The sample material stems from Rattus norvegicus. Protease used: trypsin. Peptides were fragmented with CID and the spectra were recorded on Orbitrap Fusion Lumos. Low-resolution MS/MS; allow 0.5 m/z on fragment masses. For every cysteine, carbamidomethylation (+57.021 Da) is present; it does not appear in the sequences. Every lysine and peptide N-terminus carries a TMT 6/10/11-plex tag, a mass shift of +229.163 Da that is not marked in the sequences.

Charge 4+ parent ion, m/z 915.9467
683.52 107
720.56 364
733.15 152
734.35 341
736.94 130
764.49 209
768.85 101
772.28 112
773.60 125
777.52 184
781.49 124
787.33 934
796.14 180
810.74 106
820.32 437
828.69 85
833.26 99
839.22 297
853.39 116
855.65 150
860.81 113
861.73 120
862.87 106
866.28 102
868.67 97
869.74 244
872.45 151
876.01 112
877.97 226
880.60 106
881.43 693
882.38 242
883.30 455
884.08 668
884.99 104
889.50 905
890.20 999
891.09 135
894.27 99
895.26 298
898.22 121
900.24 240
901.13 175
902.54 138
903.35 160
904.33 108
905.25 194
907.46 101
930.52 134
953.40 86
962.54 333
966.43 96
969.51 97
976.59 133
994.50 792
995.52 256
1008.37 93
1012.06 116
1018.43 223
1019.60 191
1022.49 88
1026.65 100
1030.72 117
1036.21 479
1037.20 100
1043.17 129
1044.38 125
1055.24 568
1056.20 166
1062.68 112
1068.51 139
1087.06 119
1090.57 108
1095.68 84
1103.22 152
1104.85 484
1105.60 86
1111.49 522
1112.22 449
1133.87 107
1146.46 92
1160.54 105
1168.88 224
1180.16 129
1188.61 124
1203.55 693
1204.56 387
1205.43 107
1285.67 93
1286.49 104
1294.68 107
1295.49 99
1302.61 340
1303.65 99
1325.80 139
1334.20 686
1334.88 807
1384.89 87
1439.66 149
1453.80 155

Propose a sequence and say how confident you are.
DASSSGFLPSFQHFATQAIHVGQEPEQWSSR (99%)

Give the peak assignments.
y7 = 889.50, y8 = 1018.43, y9 = 1146.46, y10 = 1203.55, y11 = 1302.61, y12 = 1439.66, y12++ = 720.56, y17++ = 962.54, y18++ = 1036.21, y23++ = 1334.20, b6 = 734.35, b7 = 881.43, b8 = 994.50, b12 = 1453.80, b15++ = 905.25, b18++ = 1055.24, b19++ = 1111.49, b20++ = 1180.16, b20+++ = 787.33, b21+++ = 820.32, b10-H2O = 1160.54, y19++ or b28+++ = 1104.85, y22++ or y11-NH3 = 1285.67, b7 13C = 882.38, b8 13C = 995.52, y10 13C = 1204.56, y11 13C = 1303.65

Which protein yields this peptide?
Cystathionine gamma-lyase (Cth, A0A0G2K3C5), residues 4 to 34.

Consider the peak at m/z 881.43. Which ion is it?
For m/z 881.43, the assignment is b7: the first 7 residues (DASSSGF), charge 1+.

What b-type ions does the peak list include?
b6, b7, b8, b12, b15, b18, b19, b20 and b21.

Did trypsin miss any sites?
Zero missed sites.